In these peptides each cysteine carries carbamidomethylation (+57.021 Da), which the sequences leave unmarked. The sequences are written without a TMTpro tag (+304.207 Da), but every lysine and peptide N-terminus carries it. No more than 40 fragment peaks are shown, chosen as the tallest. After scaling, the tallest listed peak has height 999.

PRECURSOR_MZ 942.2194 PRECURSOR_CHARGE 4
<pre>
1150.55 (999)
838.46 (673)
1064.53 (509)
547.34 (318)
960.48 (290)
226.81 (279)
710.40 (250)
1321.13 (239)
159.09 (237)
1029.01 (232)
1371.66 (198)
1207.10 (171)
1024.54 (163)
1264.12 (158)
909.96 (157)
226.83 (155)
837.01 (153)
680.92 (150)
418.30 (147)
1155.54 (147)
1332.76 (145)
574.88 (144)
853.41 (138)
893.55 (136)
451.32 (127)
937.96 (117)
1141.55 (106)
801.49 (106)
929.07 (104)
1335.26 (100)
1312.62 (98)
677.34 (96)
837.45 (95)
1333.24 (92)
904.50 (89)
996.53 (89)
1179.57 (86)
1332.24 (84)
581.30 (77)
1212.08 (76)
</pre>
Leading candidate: LEYQWTNNIGDAHTIGTRPDN(-17.03)GMLSLGVSYR, probability 65%; alternatively anything else, probability 35%
Precursor neutral mass: 3764.848 Da
Fragment annotation: 1150.55 = y22++; 838.46 = b4; 1064.53 = y20++; 547.34 = b2; 960.48 = y18++; 710.40 = b3; 1321.13 = y25++; 159.09 = imm. W; 1029.01 = y19++; 1371.66 = y26++; 1207.10 = y23++; 1024.54 = b5; 1264.12 = y24++; 909.96 = y17++; 418.30 = b1; 853.41 = y16++; 937.96 = precursor-NH3++++; 1141.55 = y22-H2O++; 1312.62 = y25-NH3++; 1179.57 = y11; 581.30 = y5

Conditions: Protease used: trypsin. What were the spectra measured on? Orbitrap Fusion Lumos.